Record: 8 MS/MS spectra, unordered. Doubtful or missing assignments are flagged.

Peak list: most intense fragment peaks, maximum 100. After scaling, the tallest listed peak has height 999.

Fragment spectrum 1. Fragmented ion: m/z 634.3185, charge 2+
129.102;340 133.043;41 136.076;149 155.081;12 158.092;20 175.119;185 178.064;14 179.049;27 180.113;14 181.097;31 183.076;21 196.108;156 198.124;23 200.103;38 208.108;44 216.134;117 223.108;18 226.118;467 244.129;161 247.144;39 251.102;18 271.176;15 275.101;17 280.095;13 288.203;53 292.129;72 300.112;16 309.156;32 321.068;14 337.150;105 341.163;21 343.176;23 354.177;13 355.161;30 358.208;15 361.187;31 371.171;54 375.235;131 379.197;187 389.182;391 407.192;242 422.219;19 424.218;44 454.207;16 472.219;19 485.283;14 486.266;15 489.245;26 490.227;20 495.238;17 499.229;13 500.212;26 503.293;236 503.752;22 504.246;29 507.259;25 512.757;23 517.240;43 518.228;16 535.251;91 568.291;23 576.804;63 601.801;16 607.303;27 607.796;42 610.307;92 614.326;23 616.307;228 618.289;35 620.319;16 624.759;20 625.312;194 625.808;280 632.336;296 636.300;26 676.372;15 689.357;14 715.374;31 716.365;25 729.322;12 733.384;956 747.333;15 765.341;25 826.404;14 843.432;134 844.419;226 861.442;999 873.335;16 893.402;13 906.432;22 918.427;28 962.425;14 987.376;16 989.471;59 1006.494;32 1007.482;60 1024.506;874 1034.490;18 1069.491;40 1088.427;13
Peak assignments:
m/z 175.119: y1
m/z 288.203: y2
m/z 375.235: y3
m/z 503.293: y4
m/z 632.336: y5
m/z 733.384: y6
m/z 861.442: y7
m/z 1024.506: y8
m/z 512.757: y8^2
m/z 576.804: y9^2
m/z 244.129: b2
m/z 407.192: b3
m/z 535.251: b4
m/z 636.300: b5
m/z 765.341: b6
m/z 893.402: b7
m/z 158.092: y1-NH3
m/z 271.176: y2-NH3
m/z 358.208: y3-NH3
m/z 485.283: y4-H2O
m/z 486.266: y4-NH3
m/z 614.326: y5-H2O
m/z 715.374: y6-H2O
m/z 843.432: y7-H2O
m/z 844.419: y7-NH3
m/z 422.219: y7-H2O^2
m/z 1006.494: y8-H2O
m/z 1007.482: y8-NH3
m/z 503.752: y8-H2O^2
m/z 504.246: y8-NH3^2
m/z 568.291: y9-NH3^2
m/z 226.118: b2-H2O
m/z 389.182: b3-H2O
m/z 517.240: b4-H2O
m/z 518.228: b4-NH3
m/z 618.289: b5-H2O
m/z 747.333: b6-H2O
m/z 962.425: b8-H2O
m/z 216.134: a2
m/z 379.197: a3
m/z 507.259: a4
m/z 625.312: precursor-H2O^2
m/z 625.808: precursor-NH3^2
m/z 292.129: internal YQ
m/z 136.076: immonium Y
Rank 1: [Formyl]-SKYQTEQSLR
ID confidence: very likely, 85%
PTMs: formylation on the N-terminus; Matched intensity: 77%; From protein: Keratin, type I cuticular Ha4 (KRT34, O76011); Protein's organism: Homo sapiens; Measured neutral mass: 1266.622 Da; Stretches of unproven order: none

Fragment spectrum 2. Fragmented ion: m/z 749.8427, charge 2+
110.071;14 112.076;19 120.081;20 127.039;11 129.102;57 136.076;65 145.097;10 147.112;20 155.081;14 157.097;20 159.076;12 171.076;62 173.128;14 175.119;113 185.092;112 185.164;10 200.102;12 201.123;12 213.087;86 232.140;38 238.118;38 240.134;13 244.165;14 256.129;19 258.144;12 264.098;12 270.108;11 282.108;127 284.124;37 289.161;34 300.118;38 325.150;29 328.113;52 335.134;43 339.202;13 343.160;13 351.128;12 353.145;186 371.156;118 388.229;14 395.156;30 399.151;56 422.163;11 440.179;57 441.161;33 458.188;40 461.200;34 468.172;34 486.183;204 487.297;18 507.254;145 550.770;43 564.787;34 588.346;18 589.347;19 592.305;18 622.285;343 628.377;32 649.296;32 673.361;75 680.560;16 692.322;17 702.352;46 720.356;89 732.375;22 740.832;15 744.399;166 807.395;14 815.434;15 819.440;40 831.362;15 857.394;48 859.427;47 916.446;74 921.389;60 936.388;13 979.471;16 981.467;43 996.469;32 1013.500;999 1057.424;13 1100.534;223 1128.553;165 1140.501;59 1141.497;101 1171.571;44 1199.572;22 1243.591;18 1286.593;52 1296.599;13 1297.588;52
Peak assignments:
m/z 175.119: y1
m/z 487.297: y4
m/z 673.361: y6
m/z 744.399: y7
m/z 859.427: y8
m/z 916.446: y9
m/z 1013.500: y10
m/z 507.254: y10^2
m/z 1100.534: y11
m/z 550.770: y11^2
m/z 1171.571: y12
m/z 1286.593: y13
m/z 692.322: y14^2
m/z 213.087: b2
m/z 328.113: b3
m/z 399.151: b4
m/z 486.183: b5
m/z 996.469: y10-NH3
m/z 468.172: b5-H2O
m/z 185.092: a2
m/z 300.118: a3
m/z 371.156: a4
m/z 458.188: a5
m/z 740.832: precursor-H2O^2
m/z 155.081: internal PG
m/z 159.076: internal AS
m/z 200.102: internal QA
m/z 238.118: internal ASP-H2O
m/z 256.129: internal ASP
m/z 270.108: internal PGD
m/z 284.124: internal PS[Formyl]A
Rank 1: DPS[Formyl]ASPGDAGEQAIR
ID confidence: likely, 75%
Also possible: DPSAS[Formyl]PGDAGEQAIR (long shot, 10%)
The doubt is over which residue is modified.
From protein: Vinculin (VCL, P18206); Protein's organism: Homo sapiens; Measured neutral mass: 1497.671 Da

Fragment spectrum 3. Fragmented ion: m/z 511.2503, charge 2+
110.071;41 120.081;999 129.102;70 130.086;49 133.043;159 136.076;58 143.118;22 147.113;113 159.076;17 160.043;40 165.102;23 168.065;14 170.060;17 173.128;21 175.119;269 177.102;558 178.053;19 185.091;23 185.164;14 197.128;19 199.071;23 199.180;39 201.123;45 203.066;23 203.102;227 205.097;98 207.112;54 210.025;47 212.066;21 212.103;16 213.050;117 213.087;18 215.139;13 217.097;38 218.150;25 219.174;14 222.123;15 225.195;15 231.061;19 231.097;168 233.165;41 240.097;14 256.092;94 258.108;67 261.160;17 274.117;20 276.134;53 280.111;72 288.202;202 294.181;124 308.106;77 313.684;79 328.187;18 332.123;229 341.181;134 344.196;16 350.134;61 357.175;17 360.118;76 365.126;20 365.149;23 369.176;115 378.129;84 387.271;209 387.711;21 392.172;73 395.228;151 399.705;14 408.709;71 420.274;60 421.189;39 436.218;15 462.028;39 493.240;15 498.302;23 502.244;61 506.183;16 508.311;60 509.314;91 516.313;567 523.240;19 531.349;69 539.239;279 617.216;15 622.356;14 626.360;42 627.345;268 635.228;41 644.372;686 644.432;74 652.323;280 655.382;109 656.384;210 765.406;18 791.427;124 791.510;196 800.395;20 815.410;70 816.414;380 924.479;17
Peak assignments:
m/z 175.119: y1
m/z 288.202: y2
m/z 387.271: y3
m/z 516.313: y4
m/z 644.372: y5
m/z 231.061: b2
m/z 378.129: b3
m/z 506.183: b4
m/z 635.228: b5
m/z 498.302: y4-H2O
m/z 626.360: y5-H2O
m/z 627.345: y5-NH3
m/z 313.684: y5-H2O^2
m/z 387.711: y6-NH3^2
m/z 213.050: b2-H2O
m/z 360.118: b3-H2O
m/z 617.216: b5-H2O
m/z 203.066: a2
m/z 350.134: a3
m/z 502.244: precursor-H2O^2
m/z 240.097: internal QE-H2O
m/z 258.108: internal QE
m/z 276.134: internal FQ
m/z 357.175: internal QEV
m/z 120.081: immonium F
Rank 1: [Formyl]-DSFQEVLR
ID confidence: toss-up, 50%
Also possible: DS[Formyl]FQEVLR (toss-up, 40%)
The doubt is over which residue is modified.
From protein: Collagen alpha-3(VI) chain (COL6A3, P12111); Protein's organism: Homo sapiens; Measured neutral mass: 1020.486 Da

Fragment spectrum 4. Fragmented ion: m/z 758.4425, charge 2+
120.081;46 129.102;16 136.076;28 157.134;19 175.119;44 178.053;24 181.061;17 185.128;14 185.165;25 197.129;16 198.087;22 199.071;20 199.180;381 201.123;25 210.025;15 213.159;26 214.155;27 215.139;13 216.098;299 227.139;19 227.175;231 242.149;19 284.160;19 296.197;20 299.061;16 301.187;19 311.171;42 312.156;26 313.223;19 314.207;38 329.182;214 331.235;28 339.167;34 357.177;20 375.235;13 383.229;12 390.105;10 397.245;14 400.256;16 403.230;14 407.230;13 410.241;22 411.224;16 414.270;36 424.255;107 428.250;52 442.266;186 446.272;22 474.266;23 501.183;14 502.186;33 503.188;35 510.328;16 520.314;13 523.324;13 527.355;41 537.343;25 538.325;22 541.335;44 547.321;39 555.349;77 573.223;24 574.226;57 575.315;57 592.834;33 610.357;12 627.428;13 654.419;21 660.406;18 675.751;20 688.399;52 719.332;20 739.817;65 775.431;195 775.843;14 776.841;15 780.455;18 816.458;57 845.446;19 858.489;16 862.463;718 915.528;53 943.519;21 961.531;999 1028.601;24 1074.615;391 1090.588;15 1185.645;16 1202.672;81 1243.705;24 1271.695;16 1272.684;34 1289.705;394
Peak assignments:
m/z 175.119: y1
m/z 403.230: y3
m/z 474.266: y4
m/z 575.315: y5
m/z 688.399: y6
m/z 775.431: y7
m/z 862.463: y8
m/z 961.531: y9
m/z 1074.615: y10
m/z 1202.672: y11
m/z 1289.705: y12
m/z 227.175: b2
m/z 314.207: b3
m/z 442.266: b4
m/z 555.349: b5
m/z 654.419: b6
m/z 943.519: y9-H2O
m/z 1185.645: y11-NH3
m/z 592.834: y11-H2O^2
m/z 1271.695: y12-H2O
m/z 1272.684: y12-NH3
m/z 296.197: b3-H2O
m/z 424.255: b4-H2O
m/z 537.343: b5-H2O
m/z 538.325: b5-NH3
m/z 199.180: a2
m/z 414.270: a4
m/z 527.355: a5
m/z 185.165: internal IV-CO
m/z 197.129: internal IT-H2O
m/z 198.087: internal SQ-H2O
m/z 201.123: internal IS
m/z 213.159: internal IV
m/z 214.155: internal QI-CO
m/z 215.139: internal IT
m/z 216.098: internal SQ
m/z 242.149: internal QI
m/z 311.171: internal ISQ-H2O
m/z 329.182: internal ISQ
m/z 428.250: internal SQIV
Rank 1: LISQIVSSITAS[Formyl]LR
ID confidence: toss-up, 50%
Also possible: LISQIVSSIT[Formyl]ASLR (long shot, 30%)
The doubt is over which residue is modified.
Measured neutral mass: 1514.870 Da

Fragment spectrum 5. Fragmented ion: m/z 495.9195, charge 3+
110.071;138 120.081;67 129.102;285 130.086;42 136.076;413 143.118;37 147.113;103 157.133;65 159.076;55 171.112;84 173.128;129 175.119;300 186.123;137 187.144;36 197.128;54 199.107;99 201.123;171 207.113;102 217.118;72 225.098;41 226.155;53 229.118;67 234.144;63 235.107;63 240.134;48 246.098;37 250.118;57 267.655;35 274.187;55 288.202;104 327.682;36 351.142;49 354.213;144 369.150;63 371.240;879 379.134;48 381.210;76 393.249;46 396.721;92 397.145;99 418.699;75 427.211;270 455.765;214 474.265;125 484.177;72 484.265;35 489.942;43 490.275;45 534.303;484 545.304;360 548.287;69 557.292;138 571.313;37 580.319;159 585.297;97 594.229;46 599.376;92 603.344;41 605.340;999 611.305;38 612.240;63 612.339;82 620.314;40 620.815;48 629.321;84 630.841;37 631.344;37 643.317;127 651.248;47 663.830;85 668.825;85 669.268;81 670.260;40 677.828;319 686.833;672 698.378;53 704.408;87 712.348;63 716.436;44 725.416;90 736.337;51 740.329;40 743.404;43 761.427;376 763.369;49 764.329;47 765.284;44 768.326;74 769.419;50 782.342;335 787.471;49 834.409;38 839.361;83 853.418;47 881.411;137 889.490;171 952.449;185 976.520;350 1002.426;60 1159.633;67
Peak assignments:
m/z 175.119: y1
m/z 274.187: y2
m/z 371.240: y3
m/z 186.123: y3^2
m/z 534.303: y4
m/z 267.655: y4^2
m/z 605.340: y5
m/z 704.408: y6
m/z 761.427: y7
m/z 889.490: y8
m/z 976.520: y9
m/z 557.292: y10^2
m/z 643.317: y12^2
m/z 686.833: y13^2
m/z 201.123: b2
m/z 782.342: b8
m/z 881.411: b9
m/z 952.449: b10
m/z 354.213: y3-NH3
m/z 548.287: y10-H2O^2
m/z 677.828: y13-H2O^2
m/z 240.134: b3-H2O
m/z 764.329: b8-H2O
m/z 173.128: a2
m/z 853.418: a9
m/z 143.118: internal VA-CO
m/z 171.112: internal VA
m/z 197.128: internal PV
m/z 207.113: internal AY-CO
m/z 225.098: internal HS
m/z 235.107: internal AY
m/z 397.145: internal SGS[Formyl]H
m/z 110.071: immonium H
m/z 136.076: immonium Y
Rank 1: LSGS[Formyl]HSQGVAYPVR
ID confidence: very likely, 85%
PTMs: formylation on S4; Matched intensity: 60%; From protein: Basement membrane-specific heparan sulfate proteoglycan core protein (HSPG2, P98160); Protein's organism: Homo sapiens; Measured neutral mass: 1484.737 Da; Stretches of unproven order: G3-S4

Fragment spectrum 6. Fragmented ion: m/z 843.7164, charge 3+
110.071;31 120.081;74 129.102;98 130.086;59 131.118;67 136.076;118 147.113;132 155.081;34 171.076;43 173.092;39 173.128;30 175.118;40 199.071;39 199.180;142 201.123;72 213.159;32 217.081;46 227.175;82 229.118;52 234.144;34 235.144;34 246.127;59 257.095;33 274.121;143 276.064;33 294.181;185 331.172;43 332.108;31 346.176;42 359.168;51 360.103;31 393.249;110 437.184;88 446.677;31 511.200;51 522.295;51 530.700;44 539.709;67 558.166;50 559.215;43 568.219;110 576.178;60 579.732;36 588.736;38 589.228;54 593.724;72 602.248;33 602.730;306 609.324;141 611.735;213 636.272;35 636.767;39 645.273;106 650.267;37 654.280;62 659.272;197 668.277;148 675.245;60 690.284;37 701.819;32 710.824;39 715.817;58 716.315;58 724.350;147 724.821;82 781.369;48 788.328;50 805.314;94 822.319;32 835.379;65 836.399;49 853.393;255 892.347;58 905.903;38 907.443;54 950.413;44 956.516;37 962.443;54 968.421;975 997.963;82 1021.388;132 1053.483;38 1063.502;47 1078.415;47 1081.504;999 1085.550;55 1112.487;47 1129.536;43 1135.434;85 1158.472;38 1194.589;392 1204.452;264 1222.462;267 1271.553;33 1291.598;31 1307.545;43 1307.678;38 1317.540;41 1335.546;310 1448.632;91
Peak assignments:
m/z 147.113: y1
m/z 294.181: y2
m/z 393.249: y3
m/z 522.295: y4
m/z 609.324: y5
m/z 724.350: y6
m/z 853.393: y7
m/z 968.421: y8
m/z 1081.504: y9
m/z 1194.589: y10
m/z 1307.678: y11
m/z 359.168: b3
m/z 690.284: b6
m/z 805.314: b7
m/z 892.347: b8
m/z 446.677: b8^2
m/z 1021.388: b9
m/z 511.200: b9^2
m/z 1078.415: b10
m/z 539.709: b10^2
m/z 1135.434: b11
m/z 568.219: b11^2
m/z 1222.462: b12
m/z 611.735: b12^2
m/z 1335.546: b13
m/z 668.277: b13^2
m/z 1448.632: b14
m/z 724.821: b14^2
m/z 781.369: b15^2
m/z 129.102: y1-H2O
m/z 130.086: y1-NH3
m/z 835.379: y7-H2O
m/z 950.413: y8-H2O
m/z 1063.502: y9-H2O
m/z 530.700: b10-H2O^2
m/z 559.215: b11-H2O^2
m/z 1158.472: b12-CH4SO
m/z 1204.452: b12-H2O
m/z 602.730: b12-H2O^2
m/z 1271.553: b13-CH4SO
m/z 1317.540: b13-H2O
m/z 659.272: b13-H2O^2
m/z 715.817: b14-H2O^2
m/z 331.172: a3
m/z 1307.545: a13
m/z 173.128: internal SL-CO
m/z 199.071: internal SE-H2O
m/z 199.180: internal LL-CO
m/z 201.123: internal SL
m/z 217.081: internal SE
m/z 227.175: internal LL
m/z 229.118: internal LD
m/z 332.108: internal DSE
m/z 360.103: internal DED
m/z 120.081: immonium F
m/z 716.315: b14-H2O^2 13C
Rank 1: S[Formyl]SRPSM[Oxidation]DSEGGSLLLDEDSEVFK
ID confidence: long shot, 30%
Also possible: SS[Formyl]RPSM[Oxidation]DSEGGSLLLDEDSEVFK (long shot, 30%); SSRPS[Formyl]M[Oxidation]DSEGGSLLLDEDSEVFK (long shot, 25%)
The doubt is over which residue is modified.
From protein: PDZ and LIM domain protein 2 (PDLIM2, Q96JY6); Protein's organism: Homo sapiens; Measured neutral mass: 2528.127 Da

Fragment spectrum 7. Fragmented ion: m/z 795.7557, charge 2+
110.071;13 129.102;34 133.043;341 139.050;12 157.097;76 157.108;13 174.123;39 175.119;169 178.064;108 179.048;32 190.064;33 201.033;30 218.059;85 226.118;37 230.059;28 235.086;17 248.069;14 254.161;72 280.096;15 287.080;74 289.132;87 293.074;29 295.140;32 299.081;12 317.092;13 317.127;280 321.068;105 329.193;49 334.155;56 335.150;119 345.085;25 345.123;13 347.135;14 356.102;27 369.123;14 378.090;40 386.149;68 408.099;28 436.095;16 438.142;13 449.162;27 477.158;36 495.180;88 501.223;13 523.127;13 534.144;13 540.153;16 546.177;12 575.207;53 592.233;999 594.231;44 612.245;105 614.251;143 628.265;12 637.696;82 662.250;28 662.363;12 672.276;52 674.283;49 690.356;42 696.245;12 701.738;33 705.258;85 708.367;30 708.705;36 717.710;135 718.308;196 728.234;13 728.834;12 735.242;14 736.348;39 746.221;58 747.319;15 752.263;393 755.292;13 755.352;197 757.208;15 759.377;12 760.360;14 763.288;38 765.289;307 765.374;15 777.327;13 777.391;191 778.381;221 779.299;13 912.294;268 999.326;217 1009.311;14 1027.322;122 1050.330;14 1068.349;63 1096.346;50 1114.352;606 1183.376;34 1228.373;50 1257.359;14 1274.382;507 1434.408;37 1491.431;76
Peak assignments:
m/z 175.119: y1
m/z 335.150: y2
m/z 495.180: y3
m/z 592.233: y4
m/z 752.263: y5
m/z 912.294: y6
m/z 1027.322: y7
m/z 1114.352: y8
m/z 1274.382: y9
m/z 637.696: y9^2
m/z 1434.408: y10
m/z 717.710: y10^2
m/z 1491.431: y11
m/z 746.221: y11^2
m/z 157.097: b2
m/z 317.127: b3
m/z 477.158: b4
m/z 157.108: y1-H2O
m/z 575.207: y4-NH3
m/z 735.242: y5-NH3
m/z 1009.311: y7-H2O
m/z 1257.359: y9-NH3
m/z 708.705: y10-H2O^2
m/z 546.177: b5-H2O
m/z 129.102: a2
m/z 289.132: a3
m/z 449.162: a4
m/z 190.064: internal GC[Carbamidomethyl]-CO
m/z 218.059: internal GC[Carbamidomethyl]
m/z 230.059: internal C[Carbamidomethyl]S-H2O
m/z 248.069: internal C[Carbamidomethyl]S
m/z 293.074: internal C[Carbamidomethyl]C[Carbamidomethyl]-CO
m/z 321.068: internal C[Carbamidomethyl]C[Carbamidomethyl]
m/z 378.090: internal GC[Carbamidomethyl]C[Carbamidomethyl]
m/z 408.099: internal C[Carbamidomethyl]C[Carbamidomethyl]S
m/z 436.095: internal S[Formyl]C[Carbamidomethyl]C[Carbamidomethyl]
m/z 523.127: internal C[Carbamidomethyl]C[Carbamidomethyl]SS[Formyl]
m/z 133.043: immonium C(cam)
Rank 1: VGC[Carbamidomethyl]C[Carbamidomethyl]SS[Formyl]C[Carbamidomethyl]C[Carbamidomethyl]PC[Carbamidomethyl]C[Carbamidomethyl]R
ID confidence: very likely, 90%
PTMs: carbamidomethylation on C3, carbamidomethylation on C4, formylation on S6, carbamidomethylation on C7, carbamidomethylation on C8, carbamidomethylation on C10 and carbamidomethylation on C11; Matched intensity: 61%; Measured neutral mass: 1589.497 Da; Stretches of unproven order: none

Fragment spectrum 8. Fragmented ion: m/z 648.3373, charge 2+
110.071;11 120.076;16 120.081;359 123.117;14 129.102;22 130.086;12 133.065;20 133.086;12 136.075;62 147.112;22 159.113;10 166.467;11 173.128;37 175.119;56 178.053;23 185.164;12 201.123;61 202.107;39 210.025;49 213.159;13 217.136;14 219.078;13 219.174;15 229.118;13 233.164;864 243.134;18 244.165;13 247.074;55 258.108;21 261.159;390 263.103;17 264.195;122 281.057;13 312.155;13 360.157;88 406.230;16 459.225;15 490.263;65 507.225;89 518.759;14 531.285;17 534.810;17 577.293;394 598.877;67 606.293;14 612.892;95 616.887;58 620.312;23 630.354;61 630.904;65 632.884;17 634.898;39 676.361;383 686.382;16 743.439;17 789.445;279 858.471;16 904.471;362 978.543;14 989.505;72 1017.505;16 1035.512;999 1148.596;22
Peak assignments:
m/z 175.119: y1
m/z 490.263: y4
m/z 577.293: y5
m/z 676.361: y6
m/z 789.445: y7
m/z 904.471: y8
m/z 1035.512: y9
m/z 1148.596: y10
m/z 261.159: b2
m/z 507.225: b4
m/z 620.312: b5
m/z 1017.505: y9-H2O
m/z 233.164: a2
m/z 173.128: internal LS-CO
m/z 185.164: internal LV-CO
m/z 201.123: internal LS
m/z 213.159: internal LV
m/z 219.078: internal MD-CO
m/z 229.118: internal DL
m/z 247.074: internal MD
m/z 360.157: internal IMD
m/z 459.225: internal MDLV
m/z 120.081: immonium F
Rank 1: FIMDLVSS[Formyl]LSR
ID confidence: toss-up, 45%
Also possible: FIMDLVSSLS[Formyl]R (toss-up, 45%)
The doubt is over which residue is modified.
From protein: Neprilysin (MME, P08473); Protein's organism: Homo sapiens; Measured neutral mass: 1294.660 Da

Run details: The sample under study is from Homo sapiens. The proteins had been digested by trypsin. Instrument used: Orbitrap Fusion Lumos.